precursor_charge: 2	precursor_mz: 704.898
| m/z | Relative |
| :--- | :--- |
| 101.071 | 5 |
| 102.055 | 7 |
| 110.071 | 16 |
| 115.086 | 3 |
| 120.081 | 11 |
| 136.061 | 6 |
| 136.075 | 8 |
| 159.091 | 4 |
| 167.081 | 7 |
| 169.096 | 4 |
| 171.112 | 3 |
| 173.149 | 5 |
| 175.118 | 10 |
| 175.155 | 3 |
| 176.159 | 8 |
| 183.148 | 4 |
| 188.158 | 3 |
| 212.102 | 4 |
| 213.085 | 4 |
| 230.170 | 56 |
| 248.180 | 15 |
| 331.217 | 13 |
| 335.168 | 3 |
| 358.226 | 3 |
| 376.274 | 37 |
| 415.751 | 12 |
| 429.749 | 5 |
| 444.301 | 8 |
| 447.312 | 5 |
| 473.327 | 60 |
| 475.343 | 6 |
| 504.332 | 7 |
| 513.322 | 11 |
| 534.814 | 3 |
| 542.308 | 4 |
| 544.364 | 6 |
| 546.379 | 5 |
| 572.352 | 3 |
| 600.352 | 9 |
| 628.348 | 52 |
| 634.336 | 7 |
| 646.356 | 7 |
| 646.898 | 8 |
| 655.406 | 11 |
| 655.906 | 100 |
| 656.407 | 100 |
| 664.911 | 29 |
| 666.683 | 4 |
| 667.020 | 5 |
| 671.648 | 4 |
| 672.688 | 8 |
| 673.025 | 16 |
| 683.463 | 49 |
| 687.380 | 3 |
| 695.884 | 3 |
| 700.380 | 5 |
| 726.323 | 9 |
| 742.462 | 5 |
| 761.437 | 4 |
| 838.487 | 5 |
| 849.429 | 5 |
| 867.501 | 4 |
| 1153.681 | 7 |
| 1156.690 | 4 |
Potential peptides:
  (tmt)-TLS(ph)DPLPK(tmt) (99%)
Mods: a TMT 6/10/11-plex tag on the N-terminus, phosphorylation on S3 and a TMT 6/10/11-plex tag on K8 | Chemical formula: C55[13C]8H108N11[15N]2O20P | Theoretical neutral mass: 1407.7780 Da | Explained intensity: 60% | Cleavages seen: 5 of 7 | Neutral mass: 1407.781 Da | Order not shown by the fragments: S3-D4, P5-L6
Fragment ions: 213.085: int(DP), 230.170: tag ion, 331.217: b1, 376.274: y1, 444.301: b2, 473.327: y2, 513.322: b3-H3PO4, 628.348: b4-H3PO4, 655.906: prec-H3PO4 2+, 656.407: prec-H3PO4 2+ iso1, 683.463: y4, 695.884: prec-H2O 2+, 726.323: b4, 838.487: b6-H3PO4

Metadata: Species: Danio rerio. The sample: material: liver; extract: IMAC phosphopeptide enrichment; tmt mix: wild type and elovl6 knockout livers. Proteolysis: trypsin. Data were collected with HCD fragmentation on Q Exactive Plus.